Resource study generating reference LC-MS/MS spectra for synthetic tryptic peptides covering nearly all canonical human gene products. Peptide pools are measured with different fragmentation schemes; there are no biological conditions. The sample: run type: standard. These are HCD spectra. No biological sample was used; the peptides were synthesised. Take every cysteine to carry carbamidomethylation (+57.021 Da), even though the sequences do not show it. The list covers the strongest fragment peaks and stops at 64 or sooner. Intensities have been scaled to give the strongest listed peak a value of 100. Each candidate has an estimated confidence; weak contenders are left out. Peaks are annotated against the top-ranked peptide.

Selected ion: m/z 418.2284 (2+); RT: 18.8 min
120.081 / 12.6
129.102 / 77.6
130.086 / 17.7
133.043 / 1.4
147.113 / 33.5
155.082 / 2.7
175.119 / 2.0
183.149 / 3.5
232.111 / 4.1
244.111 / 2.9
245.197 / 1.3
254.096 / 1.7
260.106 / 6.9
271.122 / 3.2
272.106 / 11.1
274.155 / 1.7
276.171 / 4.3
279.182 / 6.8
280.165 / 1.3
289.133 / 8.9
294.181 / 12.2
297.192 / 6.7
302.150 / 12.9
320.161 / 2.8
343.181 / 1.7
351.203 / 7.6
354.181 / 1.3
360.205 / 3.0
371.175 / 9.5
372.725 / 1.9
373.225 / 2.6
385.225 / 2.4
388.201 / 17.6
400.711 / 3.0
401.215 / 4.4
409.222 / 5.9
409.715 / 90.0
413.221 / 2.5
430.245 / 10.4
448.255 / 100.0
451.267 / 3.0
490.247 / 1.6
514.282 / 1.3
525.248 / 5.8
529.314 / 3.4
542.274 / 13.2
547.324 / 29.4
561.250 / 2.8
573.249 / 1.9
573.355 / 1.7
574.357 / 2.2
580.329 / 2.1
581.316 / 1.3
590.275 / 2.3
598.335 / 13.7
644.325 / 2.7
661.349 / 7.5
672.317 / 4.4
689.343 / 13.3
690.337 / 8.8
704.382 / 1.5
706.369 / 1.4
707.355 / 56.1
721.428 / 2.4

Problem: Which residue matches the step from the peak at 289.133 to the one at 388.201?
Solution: The residue mass of valine (V) is 99.068, which matches the gap of 99.068.

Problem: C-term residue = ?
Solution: Lysine (K)

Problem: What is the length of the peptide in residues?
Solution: 7 residues.

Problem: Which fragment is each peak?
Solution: imm F = 120.081, y1-H2O = 129.102, y1-NH3 = 130.086, imm C(cam) = 133.043, y1 = 147.113, internal PG = 155.082, internal CV-CO = 232.111, internal CV = 260.106, b2-H2O = 271.122, b2-NH3 = 272.106, y2-H2O = 276.171, b2 = 289.133, y2 = 294.181, internal PGF = 302.150, y3 = 351.203, y6^2 = 354.181, a3 = 360.205, b3-NH3 = 371.175, b3 = 388.201, p-H2O^2 = 409.222, p-NH3^2 = 409.715, y4-H2O = 430.245, y4 = 448.255, a5 = 514.282, b5-NH3 = 525.248, b5 = 542.274, y5 = 547.324, a6 = 661.349, b6-NH3 = 672.317, b6 = 689.343, y6 = 707.355

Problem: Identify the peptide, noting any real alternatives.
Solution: KCVPGFK
Confidence: near certain, 99%

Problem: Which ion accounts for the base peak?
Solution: That peak, m/z 448.255, is y4: the last 4 residues (PGFK), charge 1+.

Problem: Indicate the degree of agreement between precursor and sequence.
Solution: The theoretical m/z is 418.2284, which gives an error of +0.1 ppm.

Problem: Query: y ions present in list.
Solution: y1, y2, y3, y4, y5 and y6.

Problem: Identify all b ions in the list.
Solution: b2, b3, b5 and b6.